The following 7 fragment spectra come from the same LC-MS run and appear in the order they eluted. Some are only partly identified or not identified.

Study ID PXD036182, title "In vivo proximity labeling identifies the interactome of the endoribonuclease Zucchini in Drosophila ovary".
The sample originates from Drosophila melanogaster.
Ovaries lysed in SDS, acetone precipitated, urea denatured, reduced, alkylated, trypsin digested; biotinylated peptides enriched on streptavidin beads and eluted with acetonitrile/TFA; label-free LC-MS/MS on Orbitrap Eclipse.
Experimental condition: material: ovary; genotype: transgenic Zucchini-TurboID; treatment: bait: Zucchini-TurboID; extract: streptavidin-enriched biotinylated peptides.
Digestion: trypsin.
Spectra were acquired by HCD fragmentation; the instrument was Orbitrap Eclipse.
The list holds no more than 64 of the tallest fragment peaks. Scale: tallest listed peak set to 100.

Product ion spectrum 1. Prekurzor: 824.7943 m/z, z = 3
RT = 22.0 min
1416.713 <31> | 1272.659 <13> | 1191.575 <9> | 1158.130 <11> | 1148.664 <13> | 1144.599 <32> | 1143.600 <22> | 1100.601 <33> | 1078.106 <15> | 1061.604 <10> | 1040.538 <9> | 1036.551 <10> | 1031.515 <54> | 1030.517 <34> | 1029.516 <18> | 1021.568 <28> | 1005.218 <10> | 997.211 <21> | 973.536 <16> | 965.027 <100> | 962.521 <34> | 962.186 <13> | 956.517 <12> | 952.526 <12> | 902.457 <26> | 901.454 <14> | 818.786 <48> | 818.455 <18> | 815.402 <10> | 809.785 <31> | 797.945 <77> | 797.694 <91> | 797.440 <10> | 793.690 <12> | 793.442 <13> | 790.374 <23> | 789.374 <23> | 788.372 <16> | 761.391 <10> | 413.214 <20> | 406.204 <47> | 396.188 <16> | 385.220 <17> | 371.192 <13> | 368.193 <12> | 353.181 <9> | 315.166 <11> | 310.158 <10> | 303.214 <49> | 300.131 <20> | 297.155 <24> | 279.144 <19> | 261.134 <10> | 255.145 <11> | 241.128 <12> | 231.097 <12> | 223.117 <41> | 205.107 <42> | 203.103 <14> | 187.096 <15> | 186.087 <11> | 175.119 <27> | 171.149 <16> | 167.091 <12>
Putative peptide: GGGQIIPTTRRC(cam)LYAAAITAKPR at M+1
Assignment confidence: probable
Ion assignments: y1 (175.119) | y2-NH3 (255.145) | b4 (300.131) | a5 (385.220) | b5-NH3 (396.188) | b5 (413.214) | precursor-H2O+++ (818.455) | precursor-NH3+++ (818.786) | y17-NH3++ (965.027) | y17++ (973.536) | y18-NH3++ (1021.568) | b20++ (1036.551) | y10 (1061.604) | y19-NH3++ (1078.106) | b21++ (1100.601)

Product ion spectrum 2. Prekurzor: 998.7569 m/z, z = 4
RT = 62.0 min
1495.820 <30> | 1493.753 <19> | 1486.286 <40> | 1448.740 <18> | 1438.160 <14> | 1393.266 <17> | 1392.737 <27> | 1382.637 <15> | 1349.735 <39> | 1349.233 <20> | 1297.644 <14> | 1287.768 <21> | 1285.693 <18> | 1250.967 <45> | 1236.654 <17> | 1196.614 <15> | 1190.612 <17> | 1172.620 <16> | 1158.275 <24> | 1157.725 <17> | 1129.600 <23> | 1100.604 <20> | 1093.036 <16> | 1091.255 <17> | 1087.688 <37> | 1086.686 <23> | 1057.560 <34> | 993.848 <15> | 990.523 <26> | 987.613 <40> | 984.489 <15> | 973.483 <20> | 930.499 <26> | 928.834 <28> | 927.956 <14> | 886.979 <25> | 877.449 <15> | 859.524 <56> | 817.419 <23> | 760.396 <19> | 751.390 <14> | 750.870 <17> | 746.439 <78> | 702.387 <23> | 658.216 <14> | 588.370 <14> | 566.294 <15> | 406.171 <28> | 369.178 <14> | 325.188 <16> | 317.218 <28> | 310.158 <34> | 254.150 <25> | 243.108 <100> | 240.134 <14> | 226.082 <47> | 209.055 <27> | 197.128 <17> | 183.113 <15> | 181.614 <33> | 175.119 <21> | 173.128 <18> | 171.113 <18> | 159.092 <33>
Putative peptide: NQYDSDVTVWSPQGRLHQVEYAMEAVKLGTATVGLK at M+1
Assignment confidence: favoured
Ion assignments: imm(W) (159.092) | b2-NH3 (226.082) | b2 (243.108) | y3 (317.218) | b3 (406.171) | y6 (588.370) | y8 (746.439) | y9 (859.524) | y10 (987.613) | y27+++ (990.523) | y11 (1086.686) | y11 13C (1087.688) | y12 (1157.725)

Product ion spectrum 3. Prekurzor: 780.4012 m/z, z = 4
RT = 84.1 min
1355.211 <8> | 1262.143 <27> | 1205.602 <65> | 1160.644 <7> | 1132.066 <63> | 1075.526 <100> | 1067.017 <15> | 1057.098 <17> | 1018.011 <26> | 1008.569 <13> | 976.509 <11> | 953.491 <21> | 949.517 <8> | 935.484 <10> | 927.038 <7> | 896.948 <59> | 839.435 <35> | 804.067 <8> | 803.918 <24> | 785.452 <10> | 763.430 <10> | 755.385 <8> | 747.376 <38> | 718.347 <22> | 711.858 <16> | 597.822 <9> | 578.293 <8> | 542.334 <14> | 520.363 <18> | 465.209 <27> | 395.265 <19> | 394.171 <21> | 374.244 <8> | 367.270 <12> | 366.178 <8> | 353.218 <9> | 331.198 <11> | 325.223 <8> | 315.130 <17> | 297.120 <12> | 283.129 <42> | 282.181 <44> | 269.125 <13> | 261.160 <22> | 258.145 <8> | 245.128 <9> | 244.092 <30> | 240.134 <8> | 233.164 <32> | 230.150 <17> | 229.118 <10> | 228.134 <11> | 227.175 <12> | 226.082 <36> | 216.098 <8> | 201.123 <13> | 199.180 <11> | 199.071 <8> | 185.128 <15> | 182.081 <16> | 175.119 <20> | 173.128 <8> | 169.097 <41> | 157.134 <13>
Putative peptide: ENAPAIIFIDEIDAIATK(cam)RFDAQTGADR
Assignment confidence: uncertain
Other possibilities: ENAPAIIFIDEIDAIATKRFD(cam)AQTGADR (outside chance)
Too few site-determining ions to place the modification firmly.
Ion assignments (first sequence): internal AI-CO (157.134) | internal AP (169.097) | y1 (175.119) | internal AI (185.128) | internal II-CO (199.180) | internal ID-CO (201.123) | a2 (216.098) | b2-H2O (226.082) | internal II (227.175) | internal ID (229.118) | internal IF-CO (233.164) | internal APA (240.134) | b2 (244.092) | internal IF (261.160) | internal PAI (282.181) | b3-H2O (297.120) | b3 (315.130) | internal APAI (353.218) | internal IIF (374.244) | b4-H2O (394.171) | internal PAII (395.265) | b5-H2O (465.209) | internal PAIIF (542.334) | b6-H2O (578.293) | y12++ (711.858) | y7 (718.347) | y13++ (747.376) | y14++ (803.918) | y21+++ (804.067) | y15++ (839.435) | y16++ (896.948) | y25+++ (935.484) | y17++ (953.491) | y18++ (1018.011) | y19-NH3++ (1067.017) | y19++ (1075.526) | y20++ (1132.066) | y21++ (1205.602) | y22++ (1262.143)

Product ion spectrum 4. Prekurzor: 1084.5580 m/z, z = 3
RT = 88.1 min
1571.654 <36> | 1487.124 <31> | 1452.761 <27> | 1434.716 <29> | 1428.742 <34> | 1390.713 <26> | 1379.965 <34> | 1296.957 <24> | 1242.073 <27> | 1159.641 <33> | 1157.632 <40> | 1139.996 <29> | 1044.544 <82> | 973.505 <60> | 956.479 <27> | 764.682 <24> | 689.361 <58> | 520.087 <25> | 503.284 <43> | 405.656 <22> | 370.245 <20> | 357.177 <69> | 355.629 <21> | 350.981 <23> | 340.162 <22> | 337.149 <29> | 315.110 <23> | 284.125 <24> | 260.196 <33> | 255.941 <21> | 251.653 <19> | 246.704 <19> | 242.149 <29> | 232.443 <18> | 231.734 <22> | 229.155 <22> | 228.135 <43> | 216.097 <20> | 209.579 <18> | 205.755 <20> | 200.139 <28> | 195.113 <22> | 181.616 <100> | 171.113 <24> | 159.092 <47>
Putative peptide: GPEFATTLTKLETDLTVEM(ox)LANGLWDQLK at M+1
Assignment confidence: probable
Ion assignments: imm(W) (159.092) | y2 (260.196) | b3 (284.125) | internal DQL (357.177) | y3-H2O (370.245) | y4 (503.284) | y5 (689.361) | y8-NH3 (956.479) | y8 (973.505) | y9 (1044.544) | y10 (1157.632) | b11 (1159.641)

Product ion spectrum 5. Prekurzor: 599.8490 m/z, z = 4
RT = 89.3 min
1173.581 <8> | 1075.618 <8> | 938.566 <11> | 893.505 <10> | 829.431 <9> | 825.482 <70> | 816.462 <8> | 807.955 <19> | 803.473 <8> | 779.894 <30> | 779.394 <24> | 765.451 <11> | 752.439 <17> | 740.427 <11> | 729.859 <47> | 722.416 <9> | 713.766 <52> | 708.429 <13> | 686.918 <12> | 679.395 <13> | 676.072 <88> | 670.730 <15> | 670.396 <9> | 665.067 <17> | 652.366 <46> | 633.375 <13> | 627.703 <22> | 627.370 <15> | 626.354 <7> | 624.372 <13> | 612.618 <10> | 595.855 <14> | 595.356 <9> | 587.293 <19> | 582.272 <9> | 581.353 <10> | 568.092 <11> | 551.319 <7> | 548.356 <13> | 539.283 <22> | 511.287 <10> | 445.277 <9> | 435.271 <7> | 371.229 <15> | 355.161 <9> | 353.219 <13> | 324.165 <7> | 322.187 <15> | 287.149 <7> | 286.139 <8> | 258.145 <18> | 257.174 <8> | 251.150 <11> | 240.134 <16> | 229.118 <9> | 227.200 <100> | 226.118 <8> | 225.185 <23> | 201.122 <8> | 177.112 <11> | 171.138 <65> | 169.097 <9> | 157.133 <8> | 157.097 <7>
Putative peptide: LPAGEALLQMIAIHLPSPVVAQK
Assignment confidence: probable
Ion assignments: internal PAG (226.118) | y2-NH3 (258.145) | internal AIH (322.187) | internal PAGE (355.161) | internal IAIH (435.271) | y4 (445.277) | a6 (511.287) | b6 (539.283) | internal PSPVVA (551.319) | y6-NH3 (624.372) | b7 (652.366) | y13++ (686.918) | y14++ (752.439) | b8 (765.451) | y15-NH3++ (807.955) | y15++ (816.462) | y8 (825.482) | b9 (893.505) | y9 (938.566) | y10 (1075.618)

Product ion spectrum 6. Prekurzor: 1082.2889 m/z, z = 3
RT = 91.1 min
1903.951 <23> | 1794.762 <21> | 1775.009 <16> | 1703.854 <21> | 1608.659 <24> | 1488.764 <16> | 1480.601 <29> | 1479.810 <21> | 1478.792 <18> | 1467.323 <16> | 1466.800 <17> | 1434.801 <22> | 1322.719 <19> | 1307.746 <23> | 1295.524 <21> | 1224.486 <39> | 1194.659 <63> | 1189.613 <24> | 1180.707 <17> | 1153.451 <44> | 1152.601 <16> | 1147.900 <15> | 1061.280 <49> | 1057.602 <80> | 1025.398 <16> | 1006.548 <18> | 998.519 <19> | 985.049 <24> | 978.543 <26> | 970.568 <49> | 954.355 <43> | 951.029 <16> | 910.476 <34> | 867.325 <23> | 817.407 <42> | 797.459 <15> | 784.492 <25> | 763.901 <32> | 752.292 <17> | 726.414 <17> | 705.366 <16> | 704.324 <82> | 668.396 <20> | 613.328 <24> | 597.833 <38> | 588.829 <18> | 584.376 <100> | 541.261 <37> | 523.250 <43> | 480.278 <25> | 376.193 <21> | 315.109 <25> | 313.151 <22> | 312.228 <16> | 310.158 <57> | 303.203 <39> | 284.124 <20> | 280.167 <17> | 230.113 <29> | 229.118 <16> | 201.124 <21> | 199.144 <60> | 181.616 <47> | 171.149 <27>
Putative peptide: VVLPM(ox)NSQIRILVTAADVIHSWTVPALGVK at M+1
Assignment confidence: probable
Ion assignments: a2 (171.149) | b2 (199.144) | y3 (303.203) | b3 (312.228) | y6 (584.376) | y11-H2O++ (588.829) | y11++ (597.833) | y8 (784.492) | y9 (970.568) | y10 (1057.602) | y11 (1194.659) | y12 (1307.746) | y27-CH4SO++ (1434.801) | y27++ (1466.800)

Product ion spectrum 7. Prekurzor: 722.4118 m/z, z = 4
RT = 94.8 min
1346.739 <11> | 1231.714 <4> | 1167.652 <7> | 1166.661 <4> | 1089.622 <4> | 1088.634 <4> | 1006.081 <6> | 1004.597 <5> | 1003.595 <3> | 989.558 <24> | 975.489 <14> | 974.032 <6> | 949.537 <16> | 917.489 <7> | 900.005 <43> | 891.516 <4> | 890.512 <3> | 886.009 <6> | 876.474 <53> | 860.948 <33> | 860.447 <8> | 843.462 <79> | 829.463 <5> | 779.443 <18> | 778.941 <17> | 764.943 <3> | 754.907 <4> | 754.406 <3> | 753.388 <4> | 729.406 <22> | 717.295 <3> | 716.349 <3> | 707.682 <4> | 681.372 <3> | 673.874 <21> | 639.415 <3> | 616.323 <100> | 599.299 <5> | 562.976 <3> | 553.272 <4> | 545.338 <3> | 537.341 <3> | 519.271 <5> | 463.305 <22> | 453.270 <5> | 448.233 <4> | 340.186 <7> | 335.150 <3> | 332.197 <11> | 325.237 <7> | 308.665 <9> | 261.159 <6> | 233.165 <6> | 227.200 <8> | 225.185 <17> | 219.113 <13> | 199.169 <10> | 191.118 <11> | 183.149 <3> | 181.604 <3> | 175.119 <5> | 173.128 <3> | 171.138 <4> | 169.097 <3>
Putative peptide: KAQLVVIAH(cam)DVDPLELVLFLPALC(cam)R
Assignment confidence: uncertain
Other possibilities: KAQLVVIAHD(cam)VDPLELVLFLPALC(cam)R (outside chance)
Too few site-determining ions to place the modification firmly.
Ion assignments (first sequence): internal PA (169.097) | y1 (175.119) | internal LF-CO (233.165) | internal LF (261.159) | y5++ (308.665) | y2 (335.150) | internal PLE (340.186) | y3 (448.233) | internal PLEL (453.270) | y4 (519.271) | y5-NH3 (599.299) | y5 (616.323) | b6 (639.415) | b12++ (673.874) | y6 (729.406) | b14++ (778.941) | b14++ 13C (779.443) | b15++ (843.462) | y7 (876.474) | b16++ (900.005) | b17++ (949.537) | y8 (989.558) | b18++ (1006.081) | y9 (1088.634) | b11 (1231.714) | b12 (1346.739)